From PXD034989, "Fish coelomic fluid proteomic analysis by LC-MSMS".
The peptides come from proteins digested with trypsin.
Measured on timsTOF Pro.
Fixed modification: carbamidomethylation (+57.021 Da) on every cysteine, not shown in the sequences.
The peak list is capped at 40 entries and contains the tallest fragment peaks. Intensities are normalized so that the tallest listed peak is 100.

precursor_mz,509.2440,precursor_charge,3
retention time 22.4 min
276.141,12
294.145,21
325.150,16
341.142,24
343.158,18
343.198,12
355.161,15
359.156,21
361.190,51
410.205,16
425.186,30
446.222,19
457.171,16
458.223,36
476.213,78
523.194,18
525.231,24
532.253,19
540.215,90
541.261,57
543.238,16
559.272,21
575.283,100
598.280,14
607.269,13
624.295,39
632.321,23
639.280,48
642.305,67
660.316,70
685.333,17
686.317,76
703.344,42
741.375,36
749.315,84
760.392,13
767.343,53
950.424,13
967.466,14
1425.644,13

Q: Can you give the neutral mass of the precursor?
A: 1524.710 Da, found by subtracting 1.00728 from the m/z and multiplying the difference by 3.

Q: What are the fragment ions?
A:
m/z 294.145: y2
m/z 343.158: int QVD
m/z 343.198: b3
m/z 359.156: int DKD
m/z 361.190: y3-CH4SO
m/z 425.186: y3
m/z 446.222: int KDTT
m/z 458.223: b4
m/z 476.213: y4-CH4SO
m/z 523.194: y4-NH3
m/z 540.215: y4
m/z 541.261: b5-H2O
m/z 559.272: b5
m/z 575.283: y5-CH4SO
m/z 632.321: a6
m/z 639.280: y5
m/z 642.305: b6-H2O
m/z 660.316: b6
m/z 703.344: y6-CH4SO
m/z 741.375: b7-H2O
m/z 767.343: y6
m/z 950.424: y8-NH3
m/z 967.466: y8

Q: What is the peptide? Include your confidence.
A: VDKDTTVQVDMM[Oxidation]K (85%); alternatively VDKDTTVQVDM[Oxidation]MK (10%)

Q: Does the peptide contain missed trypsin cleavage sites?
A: The enzyme failed to cut after K3, giving a count of 1.

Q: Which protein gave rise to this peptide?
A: Alpha-1-antitrypsin homolog (LOC113063022, A0A6P6LYM8, Carassius auratus), residues 243 to 255 (other genes whose proteins hold it: 4).